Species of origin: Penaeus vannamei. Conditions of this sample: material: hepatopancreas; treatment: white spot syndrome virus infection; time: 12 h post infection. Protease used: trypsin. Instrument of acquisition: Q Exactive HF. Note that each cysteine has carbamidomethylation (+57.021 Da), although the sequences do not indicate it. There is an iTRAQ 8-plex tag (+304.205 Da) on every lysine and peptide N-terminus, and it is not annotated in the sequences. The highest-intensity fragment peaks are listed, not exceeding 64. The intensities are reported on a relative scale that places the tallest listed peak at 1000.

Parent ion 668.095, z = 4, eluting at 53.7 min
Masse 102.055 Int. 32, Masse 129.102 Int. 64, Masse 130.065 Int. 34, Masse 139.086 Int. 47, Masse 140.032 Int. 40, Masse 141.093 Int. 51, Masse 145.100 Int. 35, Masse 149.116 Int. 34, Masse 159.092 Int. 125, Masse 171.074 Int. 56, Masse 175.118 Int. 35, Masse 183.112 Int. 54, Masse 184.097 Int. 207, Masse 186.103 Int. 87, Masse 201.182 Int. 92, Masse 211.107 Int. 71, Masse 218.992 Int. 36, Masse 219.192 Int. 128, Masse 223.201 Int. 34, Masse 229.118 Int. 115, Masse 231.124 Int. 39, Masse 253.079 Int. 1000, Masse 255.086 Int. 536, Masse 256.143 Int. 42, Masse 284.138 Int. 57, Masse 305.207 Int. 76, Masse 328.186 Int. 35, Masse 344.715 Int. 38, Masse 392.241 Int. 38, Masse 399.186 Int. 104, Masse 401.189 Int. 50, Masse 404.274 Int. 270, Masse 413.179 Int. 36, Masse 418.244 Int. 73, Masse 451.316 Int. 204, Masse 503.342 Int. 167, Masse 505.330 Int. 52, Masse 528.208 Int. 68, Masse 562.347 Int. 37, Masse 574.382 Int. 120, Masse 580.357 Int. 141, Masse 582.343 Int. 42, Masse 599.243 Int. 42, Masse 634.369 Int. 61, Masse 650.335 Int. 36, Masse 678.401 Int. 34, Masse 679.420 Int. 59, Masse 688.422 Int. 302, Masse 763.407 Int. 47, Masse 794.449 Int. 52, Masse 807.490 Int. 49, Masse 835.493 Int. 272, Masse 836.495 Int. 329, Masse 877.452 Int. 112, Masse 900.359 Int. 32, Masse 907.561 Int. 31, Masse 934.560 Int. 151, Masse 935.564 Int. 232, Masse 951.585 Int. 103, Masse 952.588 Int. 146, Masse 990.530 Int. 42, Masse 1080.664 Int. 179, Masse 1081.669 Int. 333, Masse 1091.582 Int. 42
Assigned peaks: 451.32 = y1, 580.36 = y2, 679.42 = y3, 794.45 = y4, 392.24 = b1, 505.33 = b2, 634.37 = b3, 763.41 = b4, 877.45 = b5, 990.53 = b6, 1091.58 = b7, 562.35 = y2-H2O, 102.06 = imm E, 159.09 = imm W
Assignment: SIEENLTPWEDAWDVEK 0.90
Modified residues: only the fixed ones; Formula: C106[13C]14H181N27[15N]2O39; Calculated monoisotopic mass: 2668.3482 Da; Matched intensity: 14%; Protein: Putative phosphoglucomutase-2 (C7M84_004699, A0A423TJV3); Location: 165-181; Measured neutral mass: 2668.351 Da; Residues the ladder does not order: P8-W13